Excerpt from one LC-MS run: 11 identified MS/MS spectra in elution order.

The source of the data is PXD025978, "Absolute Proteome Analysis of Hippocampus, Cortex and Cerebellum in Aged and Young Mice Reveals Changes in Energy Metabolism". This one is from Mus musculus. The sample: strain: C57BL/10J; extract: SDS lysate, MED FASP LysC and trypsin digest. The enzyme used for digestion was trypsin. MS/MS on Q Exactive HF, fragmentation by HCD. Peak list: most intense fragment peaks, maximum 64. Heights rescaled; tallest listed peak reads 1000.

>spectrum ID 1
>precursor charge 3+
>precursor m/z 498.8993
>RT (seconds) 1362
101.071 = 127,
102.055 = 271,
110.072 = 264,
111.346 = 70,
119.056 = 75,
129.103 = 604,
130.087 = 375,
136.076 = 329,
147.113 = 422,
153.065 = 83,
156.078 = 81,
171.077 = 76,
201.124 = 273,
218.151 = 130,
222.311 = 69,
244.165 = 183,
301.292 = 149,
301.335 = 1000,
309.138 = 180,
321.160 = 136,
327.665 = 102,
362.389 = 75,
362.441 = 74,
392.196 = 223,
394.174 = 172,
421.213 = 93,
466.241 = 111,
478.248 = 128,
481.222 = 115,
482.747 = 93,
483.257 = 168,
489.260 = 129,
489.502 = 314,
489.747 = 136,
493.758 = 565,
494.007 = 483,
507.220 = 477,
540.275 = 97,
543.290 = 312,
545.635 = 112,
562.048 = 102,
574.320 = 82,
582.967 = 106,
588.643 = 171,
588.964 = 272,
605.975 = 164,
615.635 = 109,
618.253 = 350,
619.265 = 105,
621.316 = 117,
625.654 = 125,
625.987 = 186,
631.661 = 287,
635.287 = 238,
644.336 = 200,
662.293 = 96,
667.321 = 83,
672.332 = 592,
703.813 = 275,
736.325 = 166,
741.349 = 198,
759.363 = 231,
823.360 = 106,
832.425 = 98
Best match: DLRGTESTQDACAK
Probability: 99%
Modifications: none; Explained intensity: 43%; Measured neutral mass: 1493.676 Da
Assignments: 101.07 -> Q immonium, 102.06 -> E immonium, 129.10 -> y1-H2O, 130.09 -> y1-NH3, 147.11 -> y1, 201.12 -> a2, 218.15 -> y2, 309.14 -> y6-H2O 2+, 321.16 -> y3, 327.67 -> b6-H2O 2+, 392.20 -> y4, 507.22 -> y5, 543.29 -> b5, 618.25 -> y6-NH3, 635.29 -> y6, 644.34 -> a6, 672.33 -> b6, 736.33 -> y7, 741.35 -> b7-H2O, 759.36 -> b7, 823.36 -> y8

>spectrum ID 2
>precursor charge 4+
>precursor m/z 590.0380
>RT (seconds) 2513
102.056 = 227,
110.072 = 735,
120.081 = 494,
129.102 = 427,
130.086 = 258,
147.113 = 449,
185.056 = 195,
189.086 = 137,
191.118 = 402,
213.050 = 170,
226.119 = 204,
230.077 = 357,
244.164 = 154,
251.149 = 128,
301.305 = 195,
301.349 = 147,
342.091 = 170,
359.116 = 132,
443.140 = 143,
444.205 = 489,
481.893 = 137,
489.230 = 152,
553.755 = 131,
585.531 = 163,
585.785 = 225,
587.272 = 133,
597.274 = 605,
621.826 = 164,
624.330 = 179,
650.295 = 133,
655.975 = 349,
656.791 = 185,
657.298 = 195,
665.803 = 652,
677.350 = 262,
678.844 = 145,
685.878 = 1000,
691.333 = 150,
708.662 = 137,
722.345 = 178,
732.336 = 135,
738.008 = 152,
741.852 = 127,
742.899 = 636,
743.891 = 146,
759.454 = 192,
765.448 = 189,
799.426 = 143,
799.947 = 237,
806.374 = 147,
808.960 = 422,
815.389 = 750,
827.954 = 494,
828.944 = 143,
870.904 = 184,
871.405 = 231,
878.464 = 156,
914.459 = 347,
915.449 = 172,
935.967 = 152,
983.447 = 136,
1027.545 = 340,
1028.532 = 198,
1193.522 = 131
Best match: ERETALDVLHSESSDRGGPSSK
Probability: 90%
Modifications: none; Explained intensity: 43%; Source protein: Merlin (Nf2, P46662); Location: 553-574; Species: Mus musculus; Measured neutral mass: 2356.123 Da
Assignments: 102.06 -> a1, 110.07 -> H immonium, 129.10 -> y1-H2O, 130.09 -> y1-NH3, 147.11 -> y1, 251.15 -> int(LH), 444.21 -> y13 3+, 481.89 -> y14 3+, 489.23 -> y10 2+, 553.76 -> y11 2+, 585.53 -> prec-H2O 4+, 585.79 -> prec-NH3 4+, 587.27 -> b5, 597.27 -> y12 2+, 656.79 -> y13-H2O 2+, 657.30 -> y13-NH3 2+, 665.80 -> y13 2+, 691.33 -> y20 3+, 708.66 -> b20 3+, 722.35 -> y14 2+, 815.39 -> b7, 914.46 -> b8, 1027.55 -> b9

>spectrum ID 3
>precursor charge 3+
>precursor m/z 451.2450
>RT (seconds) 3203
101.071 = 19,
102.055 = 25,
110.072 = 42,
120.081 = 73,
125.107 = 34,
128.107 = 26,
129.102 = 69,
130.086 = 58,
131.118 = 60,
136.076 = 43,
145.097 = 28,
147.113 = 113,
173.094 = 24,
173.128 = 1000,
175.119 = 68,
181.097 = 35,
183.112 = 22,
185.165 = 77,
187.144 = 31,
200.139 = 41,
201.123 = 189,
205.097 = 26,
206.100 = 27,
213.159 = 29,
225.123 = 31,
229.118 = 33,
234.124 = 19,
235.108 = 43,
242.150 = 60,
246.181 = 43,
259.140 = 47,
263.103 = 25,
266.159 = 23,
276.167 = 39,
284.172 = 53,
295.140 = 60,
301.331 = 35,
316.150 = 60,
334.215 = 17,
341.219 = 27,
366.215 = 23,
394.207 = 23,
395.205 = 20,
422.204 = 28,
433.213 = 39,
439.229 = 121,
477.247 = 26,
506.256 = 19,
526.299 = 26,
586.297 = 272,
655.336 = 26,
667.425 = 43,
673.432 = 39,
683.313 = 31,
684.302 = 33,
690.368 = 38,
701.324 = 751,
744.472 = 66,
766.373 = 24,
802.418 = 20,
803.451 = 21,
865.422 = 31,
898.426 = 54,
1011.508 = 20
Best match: LQVLDQELEHK
Probability: 90%
Modifications: none; Explained intensity: 16%; Measured neutral mass: 1350.713 Da
Assignments: 101.07 -> Q immonium, 102.06 -> E immonium, 110.07 -> H immonium, 129.10 -> y1-H2O, 130.09 -> y1-NH3, 147.11 -> y1, 225.12 -> b2-NH3, 242.15 -> b2, 266.16 -> y2-H2O, 284.17 -> y2, 341.22 -> b3, 395.21 -> y3-H2O, 506.26 -> y8 2+, 526.30 -> y4, 655.34 -> y5, 766.37 -> y6-NH3, 898.43 -> y7, 1011.51 -> y8
Probable second peptide in the scan: SLDFYTR, 2+, precursor 451.22. Ions: 175.12 -> y1, 201.12 -> b2, 276.17 -> y2, 316.15 -> b3, 439.23 -> y3, 586.30 -> y4, 701.32 -> y5

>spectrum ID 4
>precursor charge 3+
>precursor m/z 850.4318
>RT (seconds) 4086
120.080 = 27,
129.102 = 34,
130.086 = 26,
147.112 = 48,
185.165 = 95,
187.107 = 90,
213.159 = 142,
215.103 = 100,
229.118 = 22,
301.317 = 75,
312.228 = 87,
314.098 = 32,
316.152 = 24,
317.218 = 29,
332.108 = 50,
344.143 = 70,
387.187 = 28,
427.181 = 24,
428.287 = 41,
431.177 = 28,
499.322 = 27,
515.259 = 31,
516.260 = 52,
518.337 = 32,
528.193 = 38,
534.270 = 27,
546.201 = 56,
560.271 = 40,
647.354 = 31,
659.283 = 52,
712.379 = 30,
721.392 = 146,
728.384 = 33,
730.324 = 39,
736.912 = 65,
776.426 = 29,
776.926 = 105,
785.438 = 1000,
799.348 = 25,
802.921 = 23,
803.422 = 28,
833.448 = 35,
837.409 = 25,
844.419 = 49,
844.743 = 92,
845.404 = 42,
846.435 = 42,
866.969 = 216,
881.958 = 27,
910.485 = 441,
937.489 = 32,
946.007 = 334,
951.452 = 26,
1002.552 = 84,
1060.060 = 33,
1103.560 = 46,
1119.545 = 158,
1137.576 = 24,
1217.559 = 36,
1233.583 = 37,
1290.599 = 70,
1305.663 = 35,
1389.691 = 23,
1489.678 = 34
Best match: DVESDLASYPPPTVSSSLTSRGRK
Probability: 90%
Modifications: none; Explained intensity: 63%; Source protein: Protein bassoon (Bsn, O88737); Location: 3389-3412; Species: Mus musculus; Measured neutral mass: 2548.274 Da
Assignments: 129.10 -> y1-H2O, 130.09 -> y1-NH3, 147.11 -> y1, 187.11 -> a2, 215.10 -> b2, 229.12 -> int(VE), 314.10 -> int(ESD-H2O), 316.15 -> a3, 332.11 -> int(ESD), 344.14 -> b3, 387.19 -> int(SDLA), 431.18 -> b4, 528.19 -> b5-H2O, 546.20 -> b5, 659.28 -> b6, 730.32 -> b7, 736.91 -> y14 2+, 776.43 -> y15-H2O 2+, 776.93 -> y15-NH3 2+, 785.44 -> y15 2+, 799.35 -> b8-H2O, 866.97 -> y16 2+, 910.49 -> y17 2+, 937.49 -> y18-NH3 2+, 946.01 -> y18 2+, 1002.55 -> y19 2+, 1060.06 -> y20 2+
Probable second peptide in the scan: VIVVGNPANTNCLTASK, 2+, precursor 850.96. Ions: 213.16 -> b2, 312.23 -> b3, 837.41 -> y8, 951.45 -> y9, 1119.55 -> y11, 1233.58 -> y12

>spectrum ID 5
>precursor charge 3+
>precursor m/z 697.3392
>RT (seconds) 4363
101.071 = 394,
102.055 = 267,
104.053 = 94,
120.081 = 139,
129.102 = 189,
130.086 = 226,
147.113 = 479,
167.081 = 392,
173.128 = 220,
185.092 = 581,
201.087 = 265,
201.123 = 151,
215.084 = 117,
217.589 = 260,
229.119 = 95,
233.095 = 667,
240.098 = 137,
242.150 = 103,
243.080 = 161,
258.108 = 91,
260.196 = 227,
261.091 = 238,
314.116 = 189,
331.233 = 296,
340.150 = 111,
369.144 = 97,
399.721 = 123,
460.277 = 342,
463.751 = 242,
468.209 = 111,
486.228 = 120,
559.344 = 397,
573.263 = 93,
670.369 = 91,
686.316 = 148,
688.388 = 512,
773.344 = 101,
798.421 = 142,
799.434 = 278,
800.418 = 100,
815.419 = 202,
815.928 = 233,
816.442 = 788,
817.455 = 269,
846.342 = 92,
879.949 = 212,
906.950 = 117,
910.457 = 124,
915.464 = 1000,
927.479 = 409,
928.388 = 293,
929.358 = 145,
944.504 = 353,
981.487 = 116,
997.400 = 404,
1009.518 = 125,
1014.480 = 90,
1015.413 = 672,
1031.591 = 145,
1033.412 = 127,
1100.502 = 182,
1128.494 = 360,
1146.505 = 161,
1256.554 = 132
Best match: EMAEERAESLQQEVEALK
Probability: 99%
Modifications: none; Explained intensity: 72%; Source protein: Dynactin subunit 1 (Dctn1, O08788); Location: 312-329; Species: Mus musculus; Measured neutral mass: 2088.996 Da
Assignments: 101.07 -> Q immonium, 102.06 -> a1, 104.05 -> M immonium, 129.10 -> y1-H2O, 130.09 -> y1-NH3, 147.11 -> y1, 173.13 -> int(SL-CO), 201.09 -> int(AE), 201.12 -> int(SL), 229.12 -> int(EV), 233.10 -> a2, 240.10 -> int(QE-H2O), 242.15 -> int(LQ), 243.08 -> b2-H2O, 258.11 -> int(QE), 260.20 -> y2, 261.09 -> b2, 314.12 -> b3-H2O, 331.23 -> y3, 399.72 -> y7-H2O 2+, 460.28 -> y4, 463.75 -> y8-H2O 2+, 486.23 -> int(AEER), 559.34 -> y5, 670.37 -> y6-H2O, 688.39 -> y6, 815.42 -> y14 2+, 816.44 -> y7, 879.95 -> y15 2+, 906.95 -> y16-NH3 2+, 915.46 -> y16 2+, 927.48 -> y8-NH3, 928.39 -> b8-H2O, 929.36 -> b8-NH3, 944.50 -> y8, 1015.41 -> b9-H2O, 1033.41 -> b9, 1128.49 -> b10-H2O, 1146.51 -> b10, 1256.55 -> b11-H2O

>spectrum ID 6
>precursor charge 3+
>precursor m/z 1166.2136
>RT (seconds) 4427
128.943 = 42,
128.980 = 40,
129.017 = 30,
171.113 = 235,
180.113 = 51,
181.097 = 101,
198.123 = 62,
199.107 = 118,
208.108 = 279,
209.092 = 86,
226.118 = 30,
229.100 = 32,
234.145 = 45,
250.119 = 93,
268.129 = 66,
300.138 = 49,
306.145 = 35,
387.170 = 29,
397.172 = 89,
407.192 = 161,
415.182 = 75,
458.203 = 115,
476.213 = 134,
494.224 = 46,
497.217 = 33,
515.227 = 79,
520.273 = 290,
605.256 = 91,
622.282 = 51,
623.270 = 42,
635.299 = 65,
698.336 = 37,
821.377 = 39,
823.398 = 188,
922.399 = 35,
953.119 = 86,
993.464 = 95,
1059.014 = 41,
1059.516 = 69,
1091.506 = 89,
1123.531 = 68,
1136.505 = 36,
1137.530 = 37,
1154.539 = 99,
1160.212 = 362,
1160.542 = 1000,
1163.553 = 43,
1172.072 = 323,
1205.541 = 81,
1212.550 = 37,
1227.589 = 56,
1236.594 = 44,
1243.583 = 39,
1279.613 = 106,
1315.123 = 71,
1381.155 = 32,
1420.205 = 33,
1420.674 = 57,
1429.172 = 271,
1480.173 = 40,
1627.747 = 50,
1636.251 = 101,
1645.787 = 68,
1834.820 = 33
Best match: QPPTSEPMASQPEGSLVDGQRVPDTAWDGTQSK
Probability: 90%
Modifications: none; Explained intensity: 79%; Source protein: Spectrin beta chain (Sptbn2, Q68FG2); Location: 2097-2129; Species: Mus musculus; Measured neutral mass: 3495.619 Da
Assignments: 171.11 -> int(PT-CO), 181.10 -> int(PT-H2O), 198.12 -> a2, 199.11 -> int(PT), 208.11 -> b2-H2O, 209.09 -> b2-NH3, 226.12 -> b2, 229.10 -> int(PM), 234.15 -> y2, 300.14 -> int(PMA), 306.15 -> b3-NH3, 387.17 -> int(PMAS), 407.19 -> b4-NH3, 415.18 -> int(PTSE), 494.22 -> b5-NH3, 515.23 -> int(PMASQ), 520.27 -> y5, 622.28 -> b6-H2O, 623.27 -> b6-NH3, 635.30 -> y6, 821.38 -> y7, 823.40 -> y15 2+, 922.40 -> b9-NH3, 993.46 -> y9, 1059.01 -> y20 2+, 1059.52 -> y20 2+ iso1, 1123.53 -> y21 2+, 1136.51 -> b11-H2O, 1160.21 -> prec-H2O 3+, 1160.54 -> prec-NH3 3+, 1163.55 -> y22-NH3 2+, 1172.07 -> y22 2+, 1205.54 -> y11, 1227.59 -> y23-NH3 2+, 1243.58 -> b24-H2O 2+, 1279.61 -> y24 2+, 1315.12 -> y25 2+, 1429.17 -> y27 2+, 1480.17 -> b28-H2O 2+, 1627.75 -> y31-NH3 2+, 1636.25 -> y31 2+, 1645.79 -> y15, 1834.82 -> b18-NH3

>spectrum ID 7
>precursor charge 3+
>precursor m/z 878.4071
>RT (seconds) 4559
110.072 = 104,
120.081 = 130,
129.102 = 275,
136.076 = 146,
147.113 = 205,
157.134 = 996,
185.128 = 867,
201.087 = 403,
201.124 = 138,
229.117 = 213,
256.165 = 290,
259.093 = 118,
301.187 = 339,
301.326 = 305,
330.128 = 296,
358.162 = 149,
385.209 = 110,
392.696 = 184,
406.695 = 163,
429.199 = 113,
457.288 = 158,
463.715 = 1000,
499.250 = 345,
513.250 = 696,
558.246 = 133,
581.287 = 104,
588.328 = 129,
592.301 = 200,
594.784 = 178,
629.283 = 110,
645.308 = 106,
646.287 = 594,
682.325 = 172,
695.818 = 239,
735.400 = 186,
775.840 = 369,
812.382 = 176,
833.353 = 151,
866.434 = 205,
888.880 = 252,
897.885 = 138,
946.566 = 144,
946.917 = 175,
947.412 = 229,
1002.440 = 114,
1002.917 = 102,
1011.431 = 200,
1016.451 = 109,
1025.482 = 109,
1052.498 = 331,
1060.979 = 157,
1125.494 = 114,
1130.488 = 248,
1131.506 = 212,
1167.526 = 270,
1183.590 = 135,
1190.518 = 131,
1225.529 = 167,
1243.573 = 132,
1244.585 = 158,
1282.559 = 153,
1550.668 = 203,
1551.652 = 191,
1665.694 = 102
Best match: ASSRSWHNVYCVINNQEMGFYK
Probability: 90%
Modifications: none; Explained intensity: 32%; Source protein: Spectrin beta chain, non-erythrocytic 1 (Sptbn1, Q62261); Location: 2216-2237; Species: Mus musculus; Measured neutral mass: 2632.199 Da
Assignments: 110.07 -> H immonium, 120.08 -> F immonium, 129.10 -> y1-H2O, 136.08 -> Y immonium, 147.11 -> y1, 406.70 -> b7 2+, 463.72 -> b8 2+, 513.25 -> b9 2+, 594.78 -> b10 2+, 645.31 -> y5, 646.29 -> b11 2+, 695.82 -> b12 2+, 812.38 -> b7, 1016.45 -> y8, 1025.48 -> b9, 1130.49 -> y9, 1243.57 -> y10, 1244.59 -> y10 iso1
Probable second peptide in the scan: ALAEEVEVQDGPNDDGEMFMRPGK, 3+, precursor 878.73. Ions: 185.13 -> b2, 256.17 -> b3, 301.19 -> y3, 385.21 -> b4, 457.29 -> y4, 588.33 -> y5, 735.40 -> y6, 866.43 -> y7, 1052.50 -> y9, 1167.53 -> y10, 1282.56 -> y11, 1550.67 -> y14, 1665.69 -> y15

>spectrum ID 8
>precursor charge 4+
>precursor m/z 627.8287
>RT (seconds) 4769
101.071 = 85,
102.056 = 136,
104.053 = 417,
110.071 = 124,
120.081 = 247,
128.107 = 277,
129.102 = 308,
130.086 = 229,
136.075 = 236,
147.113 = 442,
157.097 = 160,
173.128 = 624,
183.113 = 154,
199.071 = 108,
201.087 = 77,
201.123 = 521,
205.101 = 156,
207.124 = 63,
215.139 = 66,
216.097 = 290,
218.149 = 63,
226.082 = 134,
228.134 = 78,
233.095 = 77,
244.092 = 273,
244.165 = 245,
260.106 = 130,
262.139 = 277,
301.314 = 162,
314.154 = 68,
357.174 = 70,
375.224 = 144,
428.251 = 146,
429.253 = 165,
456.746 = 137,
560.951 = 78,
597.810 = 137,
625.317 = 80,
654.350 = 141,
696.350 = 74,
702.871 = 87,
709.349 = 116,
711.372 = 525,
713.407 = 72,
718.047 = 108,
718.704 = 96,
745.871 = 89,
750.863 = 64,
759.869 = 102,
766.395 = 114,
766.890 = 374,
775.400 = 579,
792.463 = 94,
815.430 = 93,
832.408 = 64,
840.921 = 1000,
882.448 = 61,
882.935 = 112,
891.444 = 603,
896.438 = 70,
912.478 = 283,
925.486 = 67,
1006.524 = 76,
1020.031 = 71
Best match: NEINSTSTFRVLPHPSFVYTAK
Probability: 90%
Modifications: none; Explained intensity: 36%; Source protein: Jouberin (Ahi1, Q8K3E5); Location: 533-554; Species: Mus musculus; Measured neutral mass: 2507.286 Da
Assignments: 102.06 -> E immonium, 110.07 -> H immonium, 120.08 -> F immonium, 129.10 -> y1-H2O, 130.09 -> y1-NH3, 136.08 -> Y immonium, 147.11 -> y1, 201.12 -> y2-NH3, 216.10 -> a2, 218.15 -> y2, 226.08 -> b2-H2O, 244.09 -> b2, 357.17 -> b3, 456.75 -> y8 2+, 625.32 -> b11 2+, 711.37 -> y6-NH3, 718.05 -> y19 3+, 815.43 -> y7, 882.45 -> b16-NH3 2+, 912.48 -> y8, 925.49 -> y16 2+

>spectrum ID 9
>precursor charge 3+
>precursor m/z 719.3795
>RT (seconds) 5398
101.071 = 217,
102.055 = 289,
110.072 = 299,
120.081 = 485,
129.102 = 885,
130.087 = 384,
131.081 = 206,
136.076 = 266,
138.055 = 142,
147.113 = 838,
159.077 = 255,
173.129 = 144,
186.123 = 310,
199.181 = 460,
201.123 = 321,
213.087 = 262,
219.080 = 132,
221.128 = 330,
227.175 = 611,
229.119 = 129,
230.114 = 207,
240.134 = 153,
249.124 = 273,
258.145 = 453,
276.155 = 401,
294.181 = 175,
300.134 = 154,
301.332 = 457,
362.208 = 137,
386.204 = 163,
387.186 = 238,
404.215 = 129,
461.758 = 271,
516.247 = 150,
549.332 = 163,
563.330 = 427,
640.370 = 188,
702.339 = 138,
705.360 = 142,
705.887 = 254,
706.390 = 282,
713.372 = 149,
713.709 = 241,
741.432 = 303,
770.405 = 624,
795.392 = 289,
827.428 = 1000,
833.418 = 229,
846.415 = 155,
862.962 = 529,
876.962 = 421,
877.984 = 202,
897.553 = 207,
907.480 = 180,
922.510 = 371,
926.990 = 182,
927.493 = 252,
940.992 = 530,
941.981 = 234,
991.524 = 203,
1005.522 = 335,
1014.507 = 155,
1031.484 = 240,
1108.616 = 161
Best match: (pyro)-QLFRRVASALPGMENVQEK
Probability: 90%
Modifications: cyclisation to pyroglutamate on the N-terminus; Explained intensity: 53%; Source protein: Ras-related protein Rab-6B (Rab6b, P61294); Location: 165-183; Species: Mus musculus; Measured neutral mass: 2155.117 Da
Assignments: 101.07 -> Q immonium, 102.06 -> E immonium, 120.08 -> F immonium, 129.10 -> y1-H2O, 130.09 -> y1-NH3, 131.08 -> int(AS-CO), 147.11 -> y1, 159.08 -> int(AS), 230.11 -> int(ASA), 258.15 -> y2-H2O, 276.16 -> y2, 386.20 -> y3-H2O, 387.19 -> y3-NH3, 404.22 -> y3, 516.25 -> y9 2+, 563.33 -> b10 2+, 640.37 -> b12 2+, 705.89 -> b13 2+, 706.39 -> b13 2+ iso1, 713.37 -> prec-H2O 3+, 713.71 -> prec-NH3 3+, 770.41 -> b14 2+, 827.43 -> b15 2+, 876.96 -> b16 2+, 940.99 -> b17 2+, 1005.52 -> b18 2+, 1031.48 -> y9, 1108.62 -> b10-NH3

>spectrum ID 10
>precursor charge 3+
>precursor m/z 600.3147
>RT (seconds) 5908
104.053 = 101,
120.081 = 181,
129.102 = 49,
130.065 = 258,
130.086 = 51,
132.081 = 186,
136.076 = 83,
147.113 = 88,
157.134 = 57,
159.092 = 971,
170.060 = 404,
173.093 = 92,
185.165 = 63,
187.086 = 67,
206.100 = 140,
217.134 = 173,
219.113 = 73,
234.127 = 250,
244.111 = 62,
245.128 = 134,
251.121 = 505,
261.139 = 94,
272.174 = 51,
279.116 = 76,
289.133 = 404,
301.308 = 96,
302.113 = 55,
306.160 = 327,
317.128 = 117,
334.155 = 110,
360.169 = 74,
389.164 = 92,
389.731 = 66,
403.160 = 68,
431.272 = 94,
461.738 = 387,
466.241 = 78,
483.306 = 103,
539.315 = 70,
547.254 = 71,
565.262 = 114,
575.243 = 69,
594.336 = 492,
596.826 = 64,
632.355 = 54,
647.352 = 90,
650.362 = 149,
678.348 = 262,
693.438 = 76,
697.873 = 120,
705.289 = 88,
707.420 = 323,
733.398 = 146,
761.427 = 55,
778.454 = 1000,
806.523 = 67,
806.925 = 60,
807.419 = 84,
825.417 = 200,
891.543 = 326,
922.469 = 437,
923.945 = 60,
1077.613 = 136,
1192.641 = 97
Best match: WFATTDWIAIYQRK
Probability: 99%
Modifications: none; Explained intensity: 49%; Measured neutral mass: 1797.922 Da
Assignments: 120.08 -> F immonium, 129.10 -> y1-H2O, 130.09 -> y1-NH3, 136.08 -> Y immonium, 147.11 -> y1, 159.09 -> W immonium, 173.09 -> int(AT), 219.11 -> int(FA), 302.11 -> int(DW), 306.16 -> a2, 334.16 -> b2, 389.16 -> int(ATTD), 389.73 -> y6 2+, 403.16 -> int(TDW), 431.27 -> y3, 539.32 -> y8 2+, 594.34 -> y4, 596.83 -> y9 2+, 647.35 -> y10 2+, 697.87 -> y11 2+, 707.42 -> y5, 733.40 -> y12 2+, 761.43 -> y6-NH3, 778.45 -> y6, 806.93 -> y13 2+, 891.54 -> y7, 1077.61 -> y8, 1192.64 -> y9
Probable second peptide in the scan: MFPFIMEGTK, 2+, precursor 600.79. Ions: 279.12 -> b2, 565.26 -> y5, 678.35 -> y6, 825.42 -> y7, 922.47 -> y8

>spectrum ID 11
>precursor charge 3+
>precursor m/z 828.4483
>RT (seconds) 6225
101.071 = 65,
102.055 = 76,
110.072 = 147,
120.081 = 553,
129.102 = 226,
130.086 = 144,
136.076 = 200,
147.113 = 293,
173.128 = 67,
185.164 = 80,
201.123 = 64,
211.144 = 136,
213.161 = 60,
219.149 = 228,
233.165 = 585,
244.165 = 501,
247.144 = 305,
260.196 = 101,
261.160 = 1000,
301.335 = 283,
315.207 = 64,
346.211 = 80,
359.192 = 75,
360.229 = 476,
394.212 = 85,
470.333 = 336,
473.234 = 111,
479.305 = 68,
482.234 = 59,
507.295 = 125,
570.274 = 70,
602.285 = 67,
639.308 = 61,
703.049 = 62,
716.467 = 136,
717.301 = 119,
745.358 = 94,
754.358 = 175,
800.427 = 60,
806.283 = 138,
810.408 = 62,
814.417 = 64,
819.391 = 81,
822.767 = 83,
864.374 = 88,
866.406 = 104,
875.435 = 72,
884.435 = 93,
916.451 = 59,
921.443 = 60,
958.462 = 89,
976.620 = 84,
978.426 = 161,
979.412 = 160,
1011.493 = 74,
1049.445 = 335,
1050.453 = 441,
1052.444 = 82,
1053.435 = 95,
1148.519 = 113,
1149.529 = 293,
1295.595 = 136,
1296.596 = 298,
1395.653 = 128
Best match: EGSLHARDPVGGTTEFLFVPLIK
Probability: 90%
Modifications: none; Explained intensity: 27%; Source protein: Ryanodine receptor 2 (Ryr2, E9Q401); Location: 1802-1824; Species: Mus musculus; Measured neutral mass: 2482.323 Da
Assignments: 102.06 -> a1, 110.07 -> H immonium, 120.08 -> F immonium, 129.10 -> y1-H2O, 130.09 -> y1-NH3, 147.11 -> y1, 260.20 -> y2, 470.33 -> y4, 473.23 -> b9-H2O 2+, 482.23 -> b9 2+, 639.31 -> b13 2+, 716.47 -> y6, 745.36 -> b15-H2O 2+, 754.36 -> b15 2+, 822.77 -> prec-NH3 3+, 866.41 -> b8, 875.44 -> b17-H2O 2+, 884.44 -> b17 2+, 976.62 -> y8
Probable second peptide in the scan: FLVFVANFDENDPK, 2+, precursor 827.91. Ions: 244.17 -> y2, 261.16 -> b2, 359.19 -> y3, 360.23 -> b3, 507.30 -> b4, 717.30 -> y6, 864.37 -> y7, 1049.45 -> y9, 1148.52 -> y10, 1295.60 -> y11